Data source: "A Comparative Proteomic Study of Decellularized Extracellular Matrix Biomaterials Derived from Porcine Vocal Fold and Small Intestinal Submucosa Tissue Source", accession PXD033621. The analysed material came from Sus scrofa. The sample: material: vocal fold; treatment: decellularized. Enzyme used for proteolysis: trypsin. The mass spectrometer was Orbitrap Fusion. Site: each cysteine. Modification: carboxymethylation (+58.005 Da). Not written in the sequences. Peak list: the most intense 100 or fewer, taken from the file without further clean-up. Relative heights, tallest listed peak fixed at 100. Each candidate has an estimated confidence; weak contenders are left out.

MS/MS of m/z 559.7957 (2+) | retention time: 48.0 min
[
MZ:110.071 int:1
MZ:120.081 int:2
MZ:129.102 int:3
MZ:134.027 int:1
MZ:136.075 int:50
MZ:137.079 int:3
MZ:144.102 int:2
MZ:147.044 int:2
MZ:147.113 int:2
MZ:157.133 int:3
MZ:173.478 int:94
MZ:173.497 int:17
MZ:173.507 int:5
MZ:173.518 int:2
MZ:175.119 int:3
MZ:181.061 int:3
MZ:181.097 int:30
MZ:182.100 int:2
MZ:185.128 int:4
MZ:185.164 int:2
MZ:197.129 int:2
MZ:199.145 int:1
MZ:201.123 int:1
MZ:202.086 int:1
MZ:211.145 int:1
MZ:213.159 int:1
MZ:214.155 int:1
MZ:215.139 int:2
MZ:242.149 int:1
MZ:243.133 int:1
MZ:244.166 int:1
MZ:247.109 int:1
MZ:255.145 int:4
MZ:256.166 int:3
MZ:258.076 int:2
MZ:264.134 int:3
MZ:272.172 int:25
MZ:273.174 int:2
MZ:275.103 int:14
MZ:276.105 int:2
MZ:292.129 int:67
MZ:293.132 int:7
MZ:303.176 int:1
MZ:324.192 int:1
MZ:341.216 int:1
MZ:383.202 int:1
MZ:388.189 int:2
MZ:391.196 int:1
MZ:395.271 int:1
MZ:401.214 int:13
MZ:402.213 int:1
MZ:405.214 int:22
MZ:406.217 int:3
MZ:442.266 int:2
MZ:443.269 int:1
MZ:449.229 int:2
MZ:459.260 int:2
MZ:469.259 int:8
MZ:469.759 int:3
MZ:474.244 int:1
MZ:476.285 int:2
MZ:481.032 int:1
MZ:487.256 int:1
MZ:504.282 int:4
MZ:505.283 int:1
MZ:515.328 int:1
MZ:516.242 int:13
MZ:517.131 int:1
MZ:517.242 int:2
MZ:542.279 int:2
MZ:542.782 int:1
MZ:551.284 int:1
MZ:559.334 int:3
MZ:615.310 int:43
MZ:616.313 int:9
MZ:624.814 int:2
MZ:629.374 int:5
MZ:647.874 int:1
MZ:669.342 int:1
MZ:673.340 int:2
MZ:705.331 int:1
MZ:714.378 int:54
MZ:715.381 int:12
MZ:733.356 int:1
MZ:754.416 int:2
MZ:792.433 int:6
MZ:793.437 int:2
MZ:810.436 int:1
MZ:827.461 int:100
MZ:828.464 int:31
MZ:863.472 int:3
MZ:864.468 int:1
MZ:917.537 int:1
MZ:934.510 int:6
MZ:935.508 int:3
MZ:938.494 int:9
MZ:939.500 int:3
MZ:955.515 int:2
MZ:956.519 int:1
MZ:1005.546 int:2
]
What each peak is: y1 (175.119), y2 (272.172), y3 (401.214), y4 (516.242), y5 (615.310), y6 (714.378), y7 (827.461), y8 (955.515), b2 (292.129), b3 (405.214), b4 (504.282), y2-NH3 (255.145), y3-H2O (383.202), y7-NH3 (810.436), y8-NH3 (938.494), y8-H2O++ (469.259), b2-NH3 (275.103), b3-NH3 (388.189), b4-NH3 (487.256), a2 (264.134), a4 (476.285), precursor-NH3++ (551.284), int. LV-CO (185.164), int. VV (199.145), int. LV (213.159), int. QL-CO (214.155), int. QL (242.149), int. QLV (341.216), imm. Y (136.075), imm. Y isotope (137.079), y2 isotope (273.174), b2-NH3 isotope (276.105), b2 isotope (293.132), b3 isotope (406.217), y8-H2O++ isotope (469.759), b4 isotope (505.283), y4 isotope (517.242), y5 isotope (616.313), y6 isotope (715.381), y7 isotope (828.464), y8-NH3 isotope (939.500), y8 isotope (956.519)
Candidates:
  YQLVVDEPR (prob. 0.99)
Modified residues: none
Calculated monoisotopic mass: 1117.5768 Da
Explained intensity: 68%
Backbone bonds with an ion: 8 of 8
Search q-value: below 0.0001
Precursor neutral mass: 1117.577 Da
Stretches of unproven order: none